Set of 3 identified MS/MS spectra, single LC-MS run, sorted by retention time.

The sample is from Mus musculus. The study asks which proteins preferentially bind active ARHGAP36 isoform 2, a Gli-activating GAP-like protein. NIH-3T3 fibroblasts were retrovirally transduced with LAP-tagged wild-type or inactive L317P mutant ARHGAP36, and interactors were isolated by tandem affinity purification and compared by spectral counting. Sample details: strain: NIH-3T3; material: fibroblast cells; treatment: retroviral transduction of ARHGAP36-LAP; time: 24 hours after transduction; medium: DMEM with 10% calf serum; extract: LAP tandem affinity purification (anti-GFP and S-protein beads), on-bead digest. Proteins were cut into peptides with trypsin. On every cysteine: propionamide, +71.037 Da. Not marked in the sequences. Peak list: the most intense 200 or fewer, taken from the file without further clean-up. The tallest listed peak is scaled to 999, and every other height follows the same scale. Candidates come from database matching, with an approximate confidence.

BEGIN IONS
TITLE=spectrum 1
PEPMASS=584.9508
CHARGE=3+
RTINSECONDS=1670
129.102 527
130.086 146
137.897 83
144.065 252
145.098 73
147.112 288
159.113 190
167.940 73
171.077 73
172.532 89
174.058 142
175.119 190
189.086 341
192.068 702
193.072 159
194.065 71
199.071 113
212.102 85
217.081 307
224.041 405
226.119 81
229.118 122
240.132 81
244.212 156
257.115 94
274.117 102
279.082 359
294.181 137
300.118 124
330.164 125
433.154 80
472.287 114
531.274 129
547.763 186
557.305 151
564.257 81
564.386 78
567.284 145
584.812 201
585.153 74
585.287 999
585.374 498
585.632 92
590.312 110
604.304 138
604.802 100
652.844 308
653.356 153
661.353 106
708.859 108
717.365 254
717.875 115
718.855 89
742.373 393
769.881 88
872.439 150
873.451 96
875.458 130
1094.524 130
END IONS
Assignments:
y1: 147.112
y5: 531.274
y7: 742.373
y10: 1094.524
y10++: 547.763
y11++: 604.304
b2: 217.081
b4: 433.154
y1-H2O: 129.102
y1-NH3: 130.086
y3-NH3: 330.164
b2-H2O: 199.071
b3-H2O: 300.118
a2: 189.086
y11++ M+1: 604.802
Proposed sequence: DTTDIISQHPNPSAEK (prob. 90%)
Backbone bonds with an ion: 7 of 15 | Measured neutral mass: 1751.831 Da

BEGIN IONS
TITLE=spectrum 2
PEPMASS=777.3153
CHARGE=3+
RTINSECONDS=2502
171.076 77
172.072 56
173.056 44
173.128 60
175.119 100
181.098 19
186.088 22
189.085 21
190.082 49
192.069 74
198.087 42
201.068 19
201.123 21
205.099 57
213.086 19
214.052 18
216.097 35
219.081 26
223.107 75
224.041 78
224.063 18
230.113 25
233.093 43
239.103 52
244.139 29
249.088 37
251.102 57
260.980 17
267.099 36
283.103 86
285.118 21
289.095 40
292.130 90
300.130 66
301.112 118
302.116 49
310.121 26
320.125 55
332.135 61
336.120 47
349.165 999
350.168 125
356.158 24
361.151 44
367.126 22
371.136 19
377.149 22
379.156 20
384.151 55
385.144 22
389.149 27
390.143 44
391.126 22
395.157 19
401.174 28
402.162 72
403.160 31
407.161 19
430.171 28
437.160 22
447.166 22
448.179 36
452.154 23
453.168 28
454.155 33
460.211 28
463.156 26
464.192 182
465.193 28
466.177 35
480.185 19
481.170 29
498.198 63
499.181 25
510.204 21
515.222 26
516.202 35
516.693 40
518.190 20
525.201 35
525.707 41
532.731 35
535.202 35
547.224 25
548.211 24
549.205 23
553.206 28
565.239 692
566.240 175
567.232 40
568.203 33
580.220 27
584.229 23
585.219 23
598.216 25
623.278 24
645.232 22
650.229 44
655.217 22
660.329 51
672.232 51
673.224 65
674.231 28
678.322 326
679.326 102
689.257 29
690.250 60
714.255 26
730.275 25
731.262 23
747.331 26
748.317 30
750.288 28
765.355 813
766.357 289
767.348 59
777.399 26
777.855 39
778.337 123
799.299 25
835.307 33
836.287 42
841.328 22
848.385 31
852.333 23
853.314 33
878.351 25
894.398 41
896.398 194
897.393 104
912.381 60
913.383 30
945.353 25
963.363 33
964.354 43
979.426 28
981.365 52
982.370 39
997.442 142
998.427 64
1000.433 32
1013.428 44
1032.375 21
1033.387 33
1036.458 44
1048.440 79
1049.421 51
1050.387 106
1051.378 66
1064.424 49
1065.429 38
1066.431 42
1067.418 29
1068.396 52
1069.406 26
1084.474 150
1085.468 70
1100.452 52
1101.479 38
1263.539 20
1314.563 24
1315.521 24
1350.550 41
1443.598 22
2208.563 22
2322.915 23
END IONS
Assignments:
y1: 175.119
y2: 349.165
y3: 464.192
y4: 565.239
y5: 678.322
y6: 765.355
y7: 912.381
y8: 1013.428
y9: 1100.452
y10: 1263.539
y11: 1350.550
b2: 172.072
b3: 300.130
b4: 401.174
b5: 515.222
b6: 689.257
b7: 852.333
b9: 1067.418
y2-NH3: 332.135
y3-NH3: 447.166
y4-H2O: 547.224
y4-NH3: 548.211
y6-H2O: 747.331
y6-NH3: 748.317
y7-CH4SO: 848.385
y7-H2O: 894.398
y7-NH3++: 448.179
b3-NH3: 283.103
b4-NH3: 384.151
b5-NH3: 498.198
b6-NH3: 672.232
b7-NH3: 835.307
b8-NH3: 963.363
b9-H2O: 1049.421
b9-NH3: 1050.387
int ST-H2O: 171.076
int SI-CO: 173.128
int GQ: 186.088
int ST: 189.085
int TN-H2O: 198.087
int SI: 201.123
int TN: 216.097
int SY-CO: 223.107
int QT: 230.113
int SY-H2O: 233.093
int TM(+15.99): 249.088
int SY: 251.102
int NC: 289.095
int YQ: 292.130
int STM(+15.99): 336.120
int TNC: 390.143
int TDC: 391.126
int CYQ: 466.177
int YSTM(+15.99): 499.181
int TNCY: 553.206
int NCYQ: 580.220
y2 M+1: 350.168
y3 M+1: 465.193
y4 M+1: 566.240
y5 M+1: 679.326
y6 M+1: 766.357
y7 M+1: 913.383
Proposed sequence: NGQTNCYQSYSTM(+15.99)SITDCR (prob. 90%)
Backbone bonds with an ion: 17 of 18 | Measured neutral mass: 2328.924 Da

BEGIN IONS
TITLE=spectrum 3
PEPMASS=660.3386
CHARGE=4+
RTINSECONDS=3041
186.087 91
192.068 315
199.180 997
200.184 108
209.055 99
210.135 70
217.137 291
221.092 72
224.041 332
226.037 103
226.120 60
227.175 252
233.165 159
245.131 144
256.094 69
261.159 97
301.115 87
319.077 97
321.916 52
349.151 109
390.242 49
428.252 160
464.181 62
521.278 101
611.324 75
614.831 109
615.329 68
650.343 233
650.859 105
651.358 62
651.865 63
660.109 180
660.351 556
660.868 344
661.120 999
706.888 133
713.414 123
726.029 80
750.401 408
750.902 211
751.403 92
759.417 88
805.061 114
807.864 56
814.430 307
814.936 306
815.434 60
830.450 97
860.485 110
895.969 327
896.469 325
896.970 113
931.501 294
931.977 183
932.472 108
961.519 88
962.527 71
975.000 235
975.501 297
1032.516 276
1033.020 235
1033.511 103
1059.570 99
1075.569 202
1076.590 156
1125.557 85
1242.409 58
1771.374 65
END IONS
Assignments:
y10++: 614.831
y11++: 650.343
y12++: 706.888
y13++: 750.401
y14++: 814.430
y15++: 895.969
y16++: 931.501
y17++: 975.000
y18++: 1032.516
b2: 227.175
b3: 390.242
a2: 199.180
int GQ: 186.087
int YG: 221.092
int GQD: 301.115
int YGQ: 349.151
a2 M+1: 200.184
y10++ M+1: 615.329
y13++ M+1: 750.902
y13++ M+2: 751.403
y14++ M+1: 814.936
y14++ M+2: 815.434
y15++ M+1: 896.469
y15++ M+2: 896.970
y17++ M+1: 975.501
y18++ M+1: 1033.020
Proposed sequence: LIYGQDSAYQSIAHYRPISNVSR (prob. 99%)
Backbone bonds with an ion: 11 of 22 | Measured neutral mass: 2637.325 Da